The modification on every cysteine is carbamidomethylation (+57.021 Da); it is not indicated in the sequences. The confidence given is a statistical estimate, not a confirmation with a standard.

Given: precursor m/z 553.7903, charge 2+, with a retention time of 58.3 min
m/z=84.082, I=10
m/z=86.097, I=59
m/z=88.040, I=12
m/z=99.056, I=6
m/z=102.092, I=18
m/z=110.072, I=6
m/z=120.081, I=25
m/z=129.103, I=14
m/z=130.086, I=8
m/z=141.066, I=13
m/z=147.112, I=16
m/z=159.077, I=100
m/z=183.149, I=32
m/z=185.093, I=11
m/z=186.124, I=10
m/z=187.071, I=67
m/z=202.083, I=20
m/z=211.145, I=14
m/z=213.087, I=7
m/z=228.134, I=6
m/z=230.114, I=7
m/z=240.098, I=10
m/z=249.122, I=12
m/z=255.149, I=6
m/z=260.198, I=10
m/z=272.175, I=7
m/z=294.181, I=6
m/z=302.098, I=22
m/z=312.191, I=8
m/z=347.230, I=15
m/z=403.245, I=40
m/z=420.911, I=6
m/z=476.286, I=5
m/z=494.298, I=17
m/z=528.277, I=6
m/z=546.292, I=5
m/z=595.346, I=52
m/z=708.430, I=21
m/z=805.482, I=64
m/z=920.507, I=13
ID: DADPITFSLK (very high)
PTMs: none; Chemical formula: C50H79N11O17; Theoretical neutral mass: 1105.5655 Da; Error: +0.5 ppm; Matched intensity: 85%; Backbone bonds with an ion: 8 of 9; Measured neutral mass: 1105.566 Da; Residues the ladder does not order: D1-A2
What each peak is: 84.082: K-NH3 immonium; 86.097: L/I immonium; 88.040: a1; 120.081: F immonium; 129.103: y1-H2O; 130.086: y1-NH3; 147.112: y1; 159.077: a2; 183.149: int(PI-CO); 185.093: int(DP-CO); 187.071: b2; 211.145: int(PI); 213.087: int(DP); 249.122: int(TF); 260.198: y2; 294.181: int(PIT-H2O); 302.098: b3; 312.191: int(PIT); 347.230: y3; 403.245: y7++; 476.286: y4-H2O; 494.298: y4; 546.292: int(PITFS); 595.346: y5; 708.430: y6; 805.482: y7; 920.507: y8

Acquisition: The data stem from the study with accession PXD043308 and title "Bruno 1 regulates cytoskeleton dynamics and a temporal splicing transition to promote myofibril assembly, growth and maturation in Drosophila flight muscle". Source organism: Drosophila melanogaster. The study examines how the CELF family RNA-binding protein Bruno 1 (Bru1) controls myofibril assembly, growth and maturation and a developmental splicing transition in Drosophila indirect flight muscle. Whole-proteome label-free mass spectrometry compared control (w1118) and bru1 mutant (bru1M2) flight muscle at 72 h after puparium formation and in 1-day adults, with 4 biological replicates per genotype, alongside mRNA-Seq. Sample details: material: flight muscle. Proteolysis: trypsin. The mass spectrometer used was Q Exactive HF, with HCD as the fragmentation method.